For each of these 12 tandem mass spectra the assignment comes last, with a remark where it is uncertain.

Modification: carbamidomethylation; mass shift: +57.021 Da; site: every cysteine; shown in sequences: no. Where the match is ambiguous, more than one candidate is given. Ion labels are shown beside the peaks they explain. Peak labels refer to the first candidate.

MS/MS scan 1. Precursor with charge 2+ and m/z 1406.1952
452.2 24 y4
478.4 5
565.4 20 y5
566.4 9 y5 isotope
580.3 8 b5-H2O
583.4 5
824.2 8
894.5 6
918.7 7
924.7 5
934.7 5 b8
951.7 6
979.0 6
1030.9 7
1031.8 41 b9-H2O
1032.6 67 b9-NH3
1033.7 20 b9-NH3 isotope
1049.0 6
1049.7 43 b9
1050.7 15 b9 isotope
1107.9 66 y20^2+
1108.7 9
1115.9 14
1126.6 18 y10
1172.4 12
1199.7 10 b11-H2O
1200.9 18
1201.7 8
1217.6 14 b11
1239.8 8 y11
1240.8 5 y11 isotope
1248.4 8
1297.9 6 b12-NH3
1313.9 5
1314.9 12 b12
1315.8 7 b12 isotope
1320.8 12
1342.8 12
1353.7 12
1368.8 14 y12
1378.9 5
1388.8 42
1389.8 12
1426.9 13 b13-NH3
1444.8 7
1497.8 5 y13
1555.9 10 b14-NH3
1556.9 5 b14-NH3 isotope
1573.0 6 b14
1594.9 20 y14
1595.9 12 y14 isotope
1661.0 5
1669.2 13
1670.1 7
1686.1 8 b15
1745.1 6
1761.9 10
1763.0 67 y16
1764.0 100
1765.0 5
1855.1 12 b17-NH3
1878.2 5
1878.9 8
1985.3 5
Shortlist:
* QLLQDLGR(+10)DPAPEEIGEEMDLPAEK(+8) | high, 90%
Elemental formula: C107[13C]12H193N25[15N]6O44S
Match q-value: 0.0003
Stretches of unproven order: Q1-D5, L6-R8, P10-A11, G16-D20, P22-K25

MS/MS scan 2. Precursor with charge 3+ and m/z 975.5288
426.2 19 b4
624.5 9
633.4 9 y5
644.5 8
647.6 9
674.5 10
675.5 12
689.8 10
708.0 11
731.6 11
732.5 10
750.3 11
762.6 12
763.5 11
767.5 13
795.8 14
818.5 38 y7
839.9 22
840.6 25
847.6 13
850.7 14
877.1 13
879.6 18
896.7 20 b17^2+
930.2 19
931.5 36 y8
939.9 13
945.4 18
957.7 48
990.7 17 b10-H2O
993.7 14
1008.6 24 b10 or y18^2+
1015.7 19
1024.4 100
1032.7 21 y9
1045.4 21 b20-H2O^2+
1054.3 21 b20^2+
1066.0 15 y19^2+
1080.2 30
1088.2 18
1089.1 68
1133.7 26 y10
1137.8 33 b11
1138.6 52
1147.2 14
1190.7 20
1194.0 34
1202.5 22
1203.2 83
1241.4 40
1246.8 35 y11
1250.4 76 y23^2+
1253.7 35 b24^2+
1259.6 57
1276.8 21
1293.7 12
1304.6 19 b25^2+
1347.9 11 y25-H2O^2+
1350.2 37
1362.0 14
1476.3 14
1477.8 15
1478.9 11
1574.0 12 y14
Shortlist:
* LVNVPALSDVETINNVLTTLNADVTYK(+8) | high, 90%
Elemental formula: C123[13C]6H214N30[15N]2O44
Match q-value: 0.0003
Stretches of unproven order: L1-V4, P5-S8, D9-E11, T12-I13, N14-V16, N21-A22, D23-V24, Y26-K27

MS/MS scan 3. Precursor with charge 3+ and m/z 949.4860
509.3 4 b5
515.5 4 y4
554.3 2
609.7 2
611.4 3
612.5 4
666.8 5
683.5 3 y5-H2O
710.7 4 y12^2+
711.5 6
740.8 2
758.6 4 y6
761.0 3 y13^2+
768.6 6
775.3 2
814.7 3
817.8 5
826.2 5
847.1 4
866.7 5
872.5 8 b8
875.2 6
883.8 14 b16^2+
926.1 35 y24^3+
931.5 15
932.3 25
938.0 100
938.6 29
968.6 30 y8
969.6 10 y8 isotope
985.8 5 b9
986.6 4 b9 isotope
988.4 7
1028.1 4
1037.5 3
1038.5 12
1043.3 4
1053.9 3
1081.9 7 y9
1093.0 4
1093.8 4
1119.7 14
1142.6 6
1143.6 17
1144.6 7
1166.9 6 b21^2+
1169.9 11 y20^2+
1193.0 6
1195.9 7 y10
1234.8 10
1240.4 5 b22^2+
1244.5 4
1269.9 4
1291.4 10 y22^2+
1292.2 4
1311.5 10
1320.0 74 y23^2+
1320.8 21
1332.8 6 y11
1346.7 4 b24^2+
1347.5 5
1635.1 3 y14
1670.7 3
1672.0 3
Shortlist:
* AHGNETYVLLNNTSHNIPLGWFNVK(+8) | very high, 99%
Elemental formula: C123[13C]6H192N34[15N]2O37
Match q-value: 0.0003
Stretches of unproven order: N4-E5, T6-V8, L10-N11, P18-L19, G20-W21, N23-V24

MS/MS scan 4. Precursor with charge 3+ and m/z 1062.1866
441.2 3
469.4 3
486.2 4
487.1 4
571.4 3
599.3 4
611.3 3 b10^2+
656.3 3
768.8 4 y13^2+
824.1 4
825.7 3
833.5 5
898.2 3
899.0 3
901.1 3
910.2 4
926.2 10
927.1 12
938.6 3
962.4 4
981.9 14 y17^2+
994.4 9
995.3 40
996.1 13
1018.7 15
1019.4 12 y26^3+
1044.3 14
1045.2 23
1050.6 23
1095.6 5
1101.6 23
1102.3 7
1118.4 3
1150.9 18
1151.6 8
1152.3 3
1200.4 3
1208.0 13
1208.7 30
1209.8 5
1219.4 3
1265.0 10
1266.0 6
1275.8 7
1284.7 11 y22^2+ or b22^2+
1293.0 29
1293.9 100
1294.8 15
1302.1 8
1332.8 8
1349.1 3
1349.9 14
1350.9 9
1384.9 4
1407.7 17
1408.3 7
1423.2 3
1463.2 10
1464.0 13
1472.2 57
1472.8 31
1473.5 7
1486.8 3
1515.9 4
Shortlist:
* QDFPKTEFEVIVVDDCSTDQTLQIVEK isolated at M+1 | very low, 30%

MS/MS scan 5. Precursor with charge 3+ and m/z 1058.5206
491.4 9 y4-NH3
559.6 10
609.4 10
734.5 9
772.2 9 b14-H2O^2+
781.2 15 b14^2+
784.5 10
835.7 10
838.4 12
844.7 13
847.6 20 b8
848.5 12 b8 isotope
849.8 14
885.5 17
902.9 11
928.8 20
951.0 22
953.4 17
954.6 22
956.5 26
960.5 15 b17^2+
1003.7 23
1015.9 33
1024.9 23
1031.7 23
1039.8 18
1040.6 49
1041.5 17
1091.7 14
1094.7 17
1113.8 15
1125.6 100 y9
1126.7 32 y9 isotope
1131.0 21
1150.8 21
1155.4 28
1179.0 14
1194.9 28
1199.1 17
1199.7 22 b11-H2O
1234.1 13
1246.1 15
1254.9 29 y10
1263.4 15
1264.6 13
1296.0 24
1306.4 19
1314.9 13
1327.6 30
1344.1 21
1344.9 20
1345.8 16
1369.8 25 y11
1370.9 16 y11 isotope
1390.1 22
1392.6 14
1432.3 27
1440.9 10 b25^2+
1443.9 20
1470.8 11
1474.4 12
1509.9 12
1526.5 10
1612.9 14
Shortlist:
* GITTFDLVQNKLTEDQ(deam)DEPDYELITFK | low, 60%
* GITTFDLVQN(deam)KLTEDQDEPDYELITFK | very low, 15%
* GITTFDLVQ(deam)NKLTEDQDEPDYELITFK | very low, 5%
Localization is not certain.

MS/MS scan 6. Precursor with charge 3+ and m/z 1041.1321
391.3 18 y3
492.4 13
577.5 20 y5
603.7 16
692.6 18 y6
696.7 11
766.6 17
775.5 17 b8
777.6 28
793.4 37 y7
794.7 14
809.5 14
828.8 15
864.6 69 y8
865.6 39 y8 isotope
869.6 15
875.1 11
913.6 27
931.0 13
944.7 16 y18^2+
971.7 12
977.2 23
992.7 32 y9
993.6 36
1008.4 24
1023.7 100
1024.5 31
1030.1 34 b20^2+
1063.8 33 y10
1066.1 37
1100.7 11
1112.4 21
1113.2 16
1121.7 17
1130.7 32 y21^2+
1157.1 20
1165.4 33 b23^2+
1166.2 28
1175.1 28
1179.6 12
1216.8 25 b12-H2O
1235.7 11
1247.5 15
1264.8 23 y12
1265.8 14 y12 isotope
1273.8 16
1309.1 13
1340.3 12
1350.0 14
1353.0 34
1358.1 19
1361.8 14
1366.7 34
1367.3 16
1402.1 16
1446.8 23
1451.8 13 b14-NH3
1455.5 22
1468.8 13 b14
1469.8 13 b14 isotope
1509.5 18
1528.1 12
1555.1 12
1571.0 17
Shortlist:
* VNTSSNATSKDESFTSNSSNAQATDSVSER | very high, 99%
Elemental formula: C122H197N39O57
Stretches of unproven order: V1-T8, K10-E12, S13-F14, T15-S18, S19-N20, S26-V27, S28-R30

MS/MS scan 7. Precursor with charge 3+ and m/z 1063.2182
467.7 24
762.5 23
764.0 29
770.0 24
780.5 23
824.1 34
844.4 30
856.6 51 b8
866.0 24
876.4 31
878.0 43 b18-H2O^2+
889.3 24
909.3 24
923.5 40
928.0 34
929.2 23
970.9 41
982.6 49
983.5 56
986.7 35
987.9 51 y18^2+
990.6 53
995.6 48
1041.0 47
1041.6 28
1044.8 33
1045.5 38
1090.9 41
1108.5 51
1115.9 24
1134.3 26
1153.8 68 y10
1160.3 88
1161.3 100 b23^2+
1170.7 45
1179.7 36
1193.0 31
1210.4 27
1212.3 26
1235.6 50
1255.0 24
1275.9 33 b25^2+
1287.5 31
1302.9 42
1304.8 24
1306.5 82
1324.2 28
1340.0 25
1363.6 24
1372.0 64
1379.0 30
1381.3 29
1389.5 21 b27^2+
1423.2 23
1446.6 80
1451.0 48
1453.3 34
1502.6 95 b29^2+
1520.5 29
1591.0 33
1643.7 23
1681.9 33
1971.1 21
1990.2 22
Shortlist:
* TLNVPFAIADATSLTEAGYVGDDVENILLR(+10) | low, 60%

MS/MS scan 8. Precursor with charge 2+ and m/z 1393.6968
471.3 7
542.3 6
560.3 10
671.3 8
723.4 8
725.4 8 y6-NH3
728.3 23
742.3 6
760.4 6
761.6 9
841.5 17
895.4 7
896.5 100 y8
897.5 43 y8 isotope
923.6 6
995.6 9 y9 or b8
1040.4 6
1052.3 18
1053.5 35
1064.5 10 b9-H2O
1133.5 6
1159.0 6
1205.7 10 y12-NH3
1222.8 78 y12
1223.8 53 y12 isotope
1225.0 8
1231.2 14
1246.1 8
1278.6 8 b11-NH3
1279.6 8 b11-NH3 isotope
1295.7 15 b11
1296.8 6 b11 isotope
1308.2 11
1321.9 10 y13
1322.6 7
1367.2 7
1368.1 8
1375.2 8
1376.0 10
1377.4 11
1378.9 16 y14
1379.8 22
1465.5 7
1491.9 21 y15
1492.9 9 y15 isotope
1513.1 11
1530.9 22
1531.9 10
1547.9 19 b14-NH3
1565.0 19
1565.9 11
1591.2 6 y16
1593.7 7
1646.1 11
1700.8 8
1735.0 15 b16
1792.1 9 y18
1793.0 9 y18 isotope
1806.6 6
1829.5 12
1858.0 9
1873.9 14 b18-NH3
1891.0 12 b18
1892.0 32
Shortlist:
* VNENNYNFSNVLGVGIGVPGPVDFEK(+8) | high, 90%
Elemental formula: C119[13C]6H188N30[15N]2O40
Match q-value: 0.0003
Stretches of unproven order: V1-F8, S9-N10, G15-I16, G17-V18, P19-K26

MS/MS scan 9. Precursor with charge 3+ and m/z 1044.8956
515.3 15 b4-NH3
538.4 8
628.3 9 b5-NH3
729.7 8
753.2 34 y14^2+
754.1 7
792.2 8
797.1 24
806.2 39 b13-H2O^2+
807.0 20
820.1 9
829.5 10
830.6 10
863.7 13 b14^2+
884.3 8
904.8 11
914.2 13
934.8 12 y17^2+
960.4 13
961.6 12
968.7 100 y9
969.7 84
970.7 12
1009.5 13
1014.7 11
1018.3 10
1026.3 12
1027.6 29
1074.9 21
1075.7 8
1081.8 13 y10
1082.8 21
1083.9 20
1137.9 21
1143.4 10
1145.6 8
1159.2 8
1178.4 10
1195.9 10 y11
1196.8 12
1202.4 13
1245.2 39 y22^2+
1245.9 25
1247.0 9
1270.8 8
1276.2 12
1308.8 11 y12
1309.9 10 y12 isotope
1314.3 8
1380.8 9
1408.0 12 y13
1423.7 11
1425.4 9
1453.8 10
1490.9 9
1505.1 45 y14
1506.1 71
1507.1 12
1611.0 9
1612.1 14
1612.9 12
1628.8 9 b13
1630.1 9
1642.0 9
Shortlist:
* QCQDISQYIENK(+8)IPVINIPVGYVANLK(+8) | high, 90%
Elemental formula: C128[13C]12H226N32[15N]4O42S
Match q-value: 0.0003
Stretches of unproven order: Q1-I5, S6-E10, N11-I13, P19-K27

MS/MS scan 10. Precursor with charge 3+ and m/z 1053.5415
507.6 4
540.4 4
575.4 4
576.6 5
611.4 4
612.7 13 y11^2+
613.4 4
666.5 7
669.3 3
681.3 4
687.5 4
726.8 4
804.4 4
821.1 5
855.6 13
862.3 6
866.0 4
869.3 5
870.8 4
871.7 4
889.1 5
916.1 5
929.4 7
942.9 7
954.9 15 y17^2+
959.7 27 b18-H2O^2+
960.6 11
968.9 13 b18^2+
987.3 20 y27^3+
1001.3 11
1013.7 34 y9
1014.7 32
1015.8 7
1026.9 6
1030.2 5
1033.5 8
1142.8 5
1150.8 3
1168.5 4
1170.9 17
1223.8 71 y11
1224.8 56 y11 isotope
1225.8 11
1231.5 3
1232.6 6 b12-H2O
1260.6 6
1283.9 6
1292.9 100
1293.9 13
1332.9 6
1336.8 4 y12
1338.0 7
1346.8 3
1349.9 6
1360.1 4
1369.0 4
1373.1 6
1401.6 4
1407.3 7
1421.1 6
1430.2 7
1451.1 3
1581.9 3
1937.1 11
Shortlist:
* SLTGGCPM(ox)GPYIVTKDELPLPENVNIVTK | very low, 30%

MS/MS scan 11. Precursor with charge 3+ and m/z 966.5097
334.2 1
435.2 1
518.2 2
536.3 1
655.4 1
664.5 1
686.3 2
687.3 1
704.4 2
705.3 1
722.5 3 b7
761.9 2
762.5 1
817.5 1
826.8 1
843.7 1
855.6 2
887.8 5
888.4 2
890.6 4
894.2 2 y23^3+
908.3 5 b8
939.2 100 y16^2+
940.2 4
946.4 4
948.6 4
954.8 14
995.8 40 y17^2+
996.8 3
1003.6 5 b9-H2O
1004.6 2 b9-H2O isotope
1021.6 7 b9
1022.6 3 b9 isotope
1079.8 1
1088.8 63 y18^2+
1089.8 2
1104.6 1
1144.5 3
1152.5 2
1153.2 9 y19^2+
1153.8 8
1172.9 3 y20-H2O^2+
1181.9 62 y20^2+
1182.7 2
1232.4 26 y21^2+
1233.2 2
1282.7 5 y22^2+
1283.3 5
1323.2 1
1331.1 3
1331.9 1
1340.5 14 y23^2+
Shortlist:
* AFDTTGEWLPQETLDTIK(+8)EYLIAVK(+8) | very high, 99%
Elemental formula: C121[13C]12H205N25[15N]4O42
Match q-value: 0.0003
Stretches of unproven order: A1-F2, P10-K25

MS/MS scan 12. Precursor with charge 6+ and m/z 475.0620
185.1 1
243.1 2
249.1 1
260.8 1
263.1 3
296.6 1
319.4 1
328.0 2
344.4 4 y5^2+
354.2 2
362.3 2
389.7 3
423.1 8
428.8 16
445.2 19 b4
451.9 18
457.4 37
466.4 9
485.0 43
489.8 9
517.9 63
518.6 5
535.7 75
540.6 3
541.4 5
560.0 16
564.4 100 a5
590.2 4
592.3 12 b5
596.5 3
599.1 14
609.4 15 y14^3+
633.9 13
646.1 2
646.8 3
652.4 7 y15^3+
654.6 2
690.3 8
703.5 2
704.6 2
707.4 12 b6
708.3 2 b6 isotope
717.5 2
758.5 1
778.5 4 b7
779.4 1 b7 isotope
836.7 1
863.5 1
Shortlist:
* LPYAFDALEPHFDK(+8)ETM(ox)EIHHDR(+10) | low, 45%
* LPYAFDALEPHFDK(+8)ETMEIH(ox)HDR(+10) | very low, 20%
* LPYAFDALEPHFDK(+8)ETMEIHH(ox)DR(+10) | very low, 20%
Localization is not certain.

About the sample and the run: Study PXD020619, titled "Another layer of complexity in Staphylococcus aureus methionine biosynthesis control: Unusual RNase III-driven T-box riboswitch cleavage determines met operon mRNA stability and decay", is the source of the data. The origin of the sample is Staphylococcus aureus subsp. aureus str. Newman. The peptides come from proteins digested with trypsin. MS2 resolution: low (0.5 m/z tolerance).